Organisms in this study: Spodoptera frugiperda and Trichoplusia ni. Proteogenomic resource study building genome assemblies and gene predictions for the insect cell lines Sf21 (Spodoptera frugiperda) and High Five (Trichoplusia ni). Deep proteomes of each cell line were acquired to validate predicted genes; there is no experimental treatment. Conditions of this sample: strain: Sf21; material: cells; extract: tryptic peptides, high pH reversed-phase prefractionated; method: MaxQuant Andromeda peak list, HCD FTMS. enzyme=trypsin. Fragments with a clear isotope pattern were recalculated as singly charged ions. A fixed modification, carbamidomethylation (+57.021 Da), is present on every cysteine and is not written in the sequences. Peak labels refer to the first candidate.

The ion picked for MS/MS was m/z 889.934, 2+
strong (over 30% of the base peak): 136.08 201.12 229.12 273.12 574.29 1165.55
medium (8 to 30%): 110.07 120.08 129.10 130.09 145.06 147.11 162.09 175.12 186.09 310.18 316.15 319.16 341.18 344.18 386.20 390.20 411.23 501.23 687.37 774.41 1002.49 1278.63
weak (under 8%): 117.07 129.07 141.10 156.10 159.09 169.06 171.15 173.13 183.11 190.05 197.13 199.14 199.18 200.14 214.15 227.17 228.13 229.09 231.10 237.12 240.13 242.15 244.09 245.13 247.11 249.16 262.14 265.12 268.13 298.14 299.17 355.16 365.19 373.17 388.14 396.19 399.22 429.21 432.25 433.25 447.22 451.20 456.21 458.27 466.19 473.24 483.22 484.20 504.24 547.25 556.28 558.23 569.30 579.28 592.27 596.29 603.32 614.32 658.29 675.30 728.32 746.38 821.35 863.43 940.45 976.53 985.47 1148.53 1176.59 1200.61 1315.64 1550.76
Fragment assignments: 117.07 SG-CO internal, 129.10 y1-H2O, 130.09 y1-NH3, 136.08 imm. Y, 145.06 SG internal, 147.11 y1, 186.09 GQ internal, 201.12 a2, 214.15 QL-CO internal, 229.09 NN internal, 229.12 b2, 237.12 YT-CO internal, 242.15 QL internal, 247.11 YT-H2O internal, 265.12 YT internal, 273.12 SGQ internal, 298.14 b3-H2O, 299.17 GQL internal, 310.18 y2, 316.15 b3, 355.16 b4-H2O, 373.17 b4, 386.20 ISGQ internal, 411.23 y3, 429.21 NNSL internal, 473.24 a5, 483.22 b5-H2O, 484.20 b5-NH3, 501.23 b5, 556.28 y4-H2O, 574.29 y4, 614.32 b6, 687.37 y5, 774.41 y6, 985.47 y8-NH3, 1002.49 y8, 1148.53 y9-NH3, 1165.55 y9, 1278.63 y10, 1550.76 y13
Assignment: DISGQLYNNSLYTYK
Est. probability: 99%
Mods: none | Chemical formula: C80H119N19O27 | Theoretical neutral mass: 1777.8523 Da | Share of listed intensity explained: 67% | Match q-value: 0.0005 | Residues whose order the peaks leave open: D1-I2